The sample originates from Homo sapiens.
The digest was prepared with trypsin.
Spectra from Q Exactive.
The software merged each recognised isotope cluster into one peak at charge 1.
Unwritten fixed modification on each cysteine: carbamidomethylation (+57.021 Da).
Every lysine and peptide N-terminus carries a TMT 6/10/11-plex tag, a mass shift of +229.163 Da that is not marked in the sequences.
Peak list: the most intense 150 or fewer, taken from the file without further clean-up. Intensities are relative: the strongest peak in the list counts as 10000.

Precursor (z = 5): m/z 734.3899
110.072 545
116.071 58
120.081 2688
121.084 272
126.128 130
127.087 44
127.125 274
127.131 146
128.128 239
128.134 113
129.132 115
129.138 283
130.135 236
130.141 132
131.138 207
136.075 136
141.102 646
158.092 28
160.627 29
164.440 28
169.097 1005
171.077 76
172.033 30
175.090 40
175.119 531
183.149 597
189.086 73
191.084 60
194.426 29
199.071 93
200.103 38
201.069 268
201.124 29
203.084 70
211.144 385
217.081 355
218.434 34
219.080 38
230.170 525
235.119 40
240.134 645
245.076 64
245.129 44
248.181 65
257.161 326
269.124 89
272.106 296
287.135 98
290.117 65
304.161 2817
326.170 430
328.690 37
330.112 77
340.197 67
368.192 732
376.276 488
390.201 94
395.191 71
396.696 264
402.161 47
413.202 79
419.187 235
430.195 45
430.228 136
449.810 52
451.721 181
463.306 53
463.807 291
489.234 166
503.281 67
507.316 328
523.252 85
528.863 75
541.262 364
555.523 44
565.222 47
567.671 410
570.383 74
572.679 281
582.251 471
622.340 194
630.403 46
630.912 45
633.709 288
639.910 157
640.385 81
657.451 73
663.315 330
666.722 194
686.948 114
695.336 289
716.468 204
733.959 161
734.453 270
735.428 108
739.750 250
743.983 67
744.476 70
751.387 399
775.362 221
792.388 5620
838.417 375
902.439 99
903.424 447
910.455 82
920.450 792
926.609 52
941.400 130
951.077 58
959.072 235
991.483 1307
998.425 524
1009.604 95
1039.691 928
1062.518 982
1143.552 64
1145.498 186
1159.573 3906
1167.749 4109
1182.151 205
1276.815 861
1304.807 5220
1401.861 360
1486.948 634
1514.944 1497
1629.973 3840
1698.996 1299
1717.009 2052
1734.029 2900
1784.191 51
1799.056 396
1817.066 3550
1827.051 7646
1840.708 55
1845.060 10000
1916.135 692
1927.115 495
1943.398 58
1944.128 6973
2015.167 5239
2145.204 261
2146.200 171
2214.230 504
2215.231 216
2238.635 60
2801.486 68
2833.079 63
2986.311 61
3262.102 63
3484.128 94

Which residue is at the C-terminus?
Arginine, symbol R.

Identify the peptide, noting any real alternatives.
EKPLIQHPIDSQVAMSEFPAAQPLYDER
ID confidence: 99%
Runners-up: n/a

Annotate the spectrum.
Imm-H	110.072
Imm-F	120.081
Imm-F isotope	121.084
reporter ion	126.128
reporter ion	127.125
reporter ion	127.131
reporter ion	128.128
reporter ion	128.134
reporter ion	129.132
reporter ion	129.138
reporter ion	130.135
reporter ion	130.141
reporter ion	131.138
Imm-Y	136.075
PA-CO internal	141.102
y1-NH3	158.092
PA internal	169.097
AM-CO internal	175.090
y1	175.119
PL-CO internal	183.149
SE-CO internal	189.086
MS-CO internal	191.084
SE-H2O internal	199.071
AQ internal	200.103
MS-H2O internal	201.069
AM internal	203.084
PL internal	211.144
SE internal	217.081
MS internal	219.080
cleaved tag	230.170
HP internal	235.119
PAA internal	240.134
DE internal	245.076
FP internal	245.129
AMS-H2O internal	272.106
y2-NH3	287.135
AMS internal	290.117
y2	304.161
PID internal	326.170
PAAQ internal	368.192
y6++	396.696
y3-NH3	402.161
PIDS internal	413.202
y3	419.187
DSQV internal	430.195
y7-H2O++	451.721
b4++	463.807
PLYD internal	489.234
y9-NH3++	523.252
PIDSQ internal	541.262
y4-NH3	565.222
y4	582.251
y5	695.336
b2	716.468
y6-NH3	775.362
y6	792.388
y7-H2O	902.439
y7-NH3	903.424
y7	920.450
b4	926.609
y8	991.483
b5	1039.691
y9	1062.518
y10	1159.573
b6	1167.749
a7	1276.815
b7	1304.807
b8	1401.861
a9	1486.948
b9	1514.944
b10	1629.973
b11-H2O	1698.996
b11	1717.009
a12	1817.066
b12-H2O	1827.051
b12	1845.060
a13	1916.135
b13-NH3	1927.115
b13	1944.128
b14	2015.167

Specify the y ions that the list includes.
y1, y2, y3, y4, y5, y6, y7, y8, y9 and y10.

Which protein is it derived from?
Protein diaphanous homolog 2 (DIAPH2, O60879), residues 70 to 97.

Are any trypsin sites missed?
Missed cleavages: none.

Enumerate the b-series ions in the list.
b2, b4, b5, b6, b7, b8, b9, b10, b11, b12, b13 and b14.